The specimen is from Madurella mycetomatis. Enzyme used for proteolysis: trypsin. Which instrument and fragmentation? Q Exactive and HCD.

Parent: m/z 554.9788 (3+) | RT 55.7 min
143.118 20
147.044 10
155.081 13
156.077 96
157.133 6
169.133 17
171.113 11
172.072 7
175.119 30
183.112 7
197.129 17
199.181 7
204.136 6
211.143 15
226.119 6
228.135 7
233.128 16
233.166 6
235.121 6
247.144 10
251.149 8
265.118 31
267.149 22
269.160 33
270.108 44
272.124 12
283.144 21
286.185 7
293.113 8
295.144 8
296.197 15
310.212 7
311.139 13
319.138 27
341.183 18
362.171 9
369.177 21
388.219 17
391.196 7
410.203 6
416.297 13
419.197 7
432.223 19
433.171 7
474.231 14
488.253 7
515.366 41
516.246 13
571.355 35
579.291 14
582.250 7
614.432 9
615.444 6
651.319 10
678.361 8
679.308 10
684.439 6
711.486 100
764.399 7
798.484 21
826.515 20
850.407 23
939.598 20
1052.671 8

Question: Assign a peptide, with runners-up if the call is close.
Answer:
#1 YENGFILDPVVIKR [0.99]

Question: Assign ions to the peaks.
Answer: 175.119: y1; 265.118: a2; 286.185: y2-NH3; 293.113: b2; 296.197: internal PVV; 319.138: internal NGF; 416.297: y3; 432.223: internal NGFI; 515.366: y4; 614.432: y5; 711.486: y6; 826.515: y7; 939.598: y8; 1052.671: y9